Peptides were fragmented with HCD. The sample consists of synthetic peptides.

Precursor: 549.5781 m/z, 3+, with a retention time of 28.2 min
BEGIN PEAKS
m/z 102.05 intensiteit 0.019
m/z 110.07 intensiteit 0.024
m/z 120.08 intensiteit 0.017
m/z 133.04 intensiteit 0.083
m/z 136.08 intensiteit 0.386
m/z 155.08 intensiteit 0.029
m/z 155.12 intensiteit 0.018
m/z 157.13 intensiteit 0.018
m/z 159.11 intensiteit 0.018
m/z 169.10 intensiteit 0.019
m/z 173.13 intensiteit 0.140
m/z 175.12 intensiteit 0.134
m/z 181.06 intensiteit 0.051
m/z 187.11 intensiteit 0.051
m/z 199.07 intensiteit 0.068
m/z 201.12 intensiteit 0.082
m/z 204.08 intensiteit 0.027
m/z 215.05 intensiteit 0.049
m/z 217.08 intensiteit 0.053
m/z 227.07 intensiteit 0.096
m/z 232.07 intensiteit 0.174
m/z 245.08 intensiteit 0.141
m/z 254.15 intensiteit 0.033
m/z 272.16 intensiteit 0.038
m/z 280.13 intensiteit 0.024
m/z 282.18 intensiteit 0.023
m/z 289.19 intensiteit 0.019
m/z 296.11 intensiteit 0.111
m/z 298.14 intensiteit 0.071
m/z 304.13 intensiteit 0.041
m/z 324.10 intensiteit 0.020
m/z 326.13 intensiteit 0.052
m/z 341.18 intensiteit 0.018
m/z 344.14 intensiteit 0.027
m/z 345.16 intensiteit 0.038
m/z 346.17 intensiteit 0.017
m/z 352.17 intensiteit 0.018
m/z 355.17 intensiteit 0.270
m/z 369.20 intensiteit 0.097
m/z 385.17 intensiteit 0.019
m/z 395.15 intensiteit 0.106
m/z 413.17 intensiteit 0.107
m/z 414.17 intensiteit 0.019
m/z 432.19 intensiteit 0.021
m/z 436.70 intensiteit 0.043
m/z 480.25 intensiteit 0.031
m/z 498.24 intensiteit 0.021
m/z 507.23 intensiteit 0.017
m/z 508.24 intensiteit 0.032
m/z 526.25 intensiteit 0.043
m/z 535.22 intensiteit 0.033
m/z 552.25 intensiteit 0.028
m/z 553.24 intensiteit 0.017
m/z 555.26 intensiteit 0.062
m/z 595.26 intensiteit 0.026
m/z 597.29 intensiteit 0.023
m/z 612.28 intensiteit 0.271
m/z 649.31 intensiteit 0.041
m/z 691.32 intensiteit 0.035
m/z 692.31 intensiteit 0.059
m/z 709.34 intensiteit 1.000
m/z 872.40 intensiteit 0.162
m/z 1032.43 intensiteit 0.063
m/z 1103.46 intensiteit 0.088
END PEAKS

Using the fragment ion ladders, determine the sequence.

With a charge of 3+, the precursor at m/z 549.5781 amounts to 1645.712 Da as a neutral molecule.

The y-ion series, read from the C-terminus, with a start of 19.018 (water plus a proton):
y1 175.12: +156.10 = R
y3 369.20: +194.08 = maybe G + H; order not shown
y4 498.24: +129.04 = E
y5 555.26: +57.02 = G
y6 612.28: +57.02 = G
y7 709.34: +97.06 = P
y8 872.40: +163.06 = Y
y9 1032.43: +160.03 = C(+57.02)
y10 1103.46: +71.03 = A
Difference between MH+ and the last y ion: 543.26 = a gap of unknown composition

The b series goes from the N-terminus, and its starting value is a proton (1.007):
b2 245.08: +244.07 = maybe D + E, or M(+15.99) + P; order not shown
b3 344.14: +99.06 = V

Joining the ladders at b 344.14 and y 1103.46: 200.13 = maybe L/I + S, or T + V; order not shown

So far the sequence reads [244.07 Da]V[200.13 Da]AC(cam)YPGGE[194.08 Da]R, with masses in place of the unread parts.

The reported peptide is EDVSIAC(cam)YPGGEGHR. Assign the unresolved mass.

244.07 = ED (calculated 244.070)
200.13 = SI (calculated 200.116)
194.08 = GH (calculated 194.080)
Whole peptide: calculated 1645.715 Da, measured 1645.712.

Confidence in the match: near certain
What each peak is: a1 at 102.05, imm H at 110.07, imm C(cam) at 133.04, imm Y at 136.08, int PG at 155.08, int VS-CO at 159.11, int VS-H2O at 169.10, int SI-CO at 173.13, y1 at 175.12, int VS at 187.11, int SI at 201.12, int AC(cam)-CO at 204.08, a2 at 217.08, b2-H2O at 227.07, int AC(cam) at 232.07, b2 at 245.08, int SIA-H2O at 254.15, int SIA at 272.16, int C(cam)Y-CO at 296.11, int C(cam)Y at 324.10, b3-H2O at 326.13, b3 at 344.14, int IAC(cam) at 345.16, y7-H2O^2 at 346.17, y3-NH3 at 352.17, y7^2 at 355.17, y3 at 369.20, b4-H2O at 413.17, int SIAC(cam) at 432.19, y8^2 at 436.70, y4 at 498.24, b5-H2O at 526.25, y5 at 555.26, y6-NH3 at 595.26, b6-H2O at 597.29, y6 at 612.28, y7-H2O at 691.32, y7-NH3 at 692.31, y7 at 709.34, y8 at 872.40, y9 at 1032.43, y10 at 1103.46